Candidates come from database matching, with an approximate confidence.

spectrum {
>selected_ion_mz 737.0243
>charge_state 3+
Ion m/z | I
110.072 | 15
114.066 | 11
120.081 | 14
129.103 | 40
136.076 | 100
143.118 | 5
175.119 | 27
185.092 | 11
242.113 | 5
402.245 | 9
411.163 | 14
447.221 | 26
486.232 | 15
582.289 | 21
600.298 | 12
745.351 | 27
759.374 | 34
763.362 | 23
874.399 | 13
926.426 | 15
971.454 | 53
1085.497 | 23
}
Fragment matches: 175.12: y(1), 402.25: y(3), 759.37: y(6), 874.40: y(7), 971.45: y(8), 486.23: y(8)^2+, 1085.50: y(9), 600.30: b(6), 763.36: b(7), 926.43: b(8), 582.29: b(6)-H2O, 745.35: b(7)-H2O, 129.10: a(1), 185.09: internal PS, 242.11: internal PSG, 136.08: immonium Y
Sequence: [Carbamidomethyl]-VPSGTTYYVVNPDNNENLR
Reliability: 70%

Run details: enzyme=trypsin.